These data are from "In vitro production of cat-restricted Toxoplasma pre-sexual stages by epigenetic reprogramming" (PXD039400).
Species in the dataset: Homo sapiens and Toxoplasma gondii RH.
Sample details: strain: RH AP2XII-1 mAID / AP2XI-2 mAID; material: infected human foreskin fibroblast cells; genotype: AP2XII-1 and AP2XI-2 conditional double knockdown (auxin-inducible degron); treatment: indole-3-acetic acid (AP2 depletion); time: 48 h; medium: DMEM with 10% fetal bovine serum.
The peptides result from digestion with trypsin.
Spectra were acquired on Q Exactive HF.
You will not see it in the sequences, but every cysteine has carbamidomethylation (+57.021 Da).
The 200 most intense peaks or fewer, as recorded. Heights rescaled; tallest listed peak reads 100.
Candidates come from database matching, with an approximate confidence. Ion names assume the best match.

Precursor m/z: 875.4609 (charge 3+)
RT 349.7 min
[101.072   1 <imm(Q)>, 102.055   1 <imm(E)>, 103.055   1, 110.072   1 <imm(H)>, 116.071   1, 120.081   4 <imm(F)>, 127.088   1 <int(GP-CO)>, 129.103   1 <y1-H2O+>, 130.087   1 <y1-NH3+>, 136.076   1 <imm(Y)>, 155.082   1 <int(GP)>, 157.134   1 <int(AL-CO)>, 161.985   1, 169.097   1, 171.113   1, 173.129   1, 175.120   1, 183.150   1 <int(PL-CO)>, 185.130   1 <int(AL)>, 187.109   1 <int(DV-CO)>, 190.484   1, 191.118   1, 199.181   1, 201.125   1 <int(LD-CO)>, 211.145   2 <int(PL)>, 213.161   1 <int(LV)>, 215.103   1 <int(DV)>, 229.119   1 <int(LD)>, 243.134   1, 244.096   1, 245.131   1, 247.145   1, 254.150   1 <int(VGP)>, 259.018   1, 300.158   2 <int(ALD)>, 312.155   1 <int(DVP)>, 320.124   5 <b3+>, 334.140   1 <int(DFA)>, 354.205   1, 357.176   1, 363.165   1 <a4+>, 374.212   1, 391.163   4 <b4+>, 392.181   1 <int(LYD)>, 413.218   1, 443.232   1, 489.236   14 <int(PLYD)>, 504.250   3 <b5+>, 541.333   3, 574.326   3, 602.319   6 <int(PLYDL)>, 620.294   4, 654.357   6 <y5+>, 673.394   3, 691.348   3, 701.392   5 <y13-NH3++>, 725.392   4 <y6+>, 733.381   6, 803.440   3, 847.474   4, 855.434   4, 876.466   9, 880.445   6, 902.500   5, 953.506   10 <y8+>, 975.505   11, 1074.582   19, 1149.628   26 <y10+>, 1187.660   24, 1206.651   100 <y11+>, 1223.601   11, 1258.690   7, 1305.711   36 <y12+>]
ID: GDFALDVPLYDLVGPVVEAHIQEK
Posterior probability: 0.90
Modified residues: none | Formula: C121H186N28O37 | Calculated mass: 2623.3534 Da | Mass error: +2.9 ppm | Bonds covered: 9 of 23 | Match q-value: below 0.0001 | Observed mass: 2623.361 Da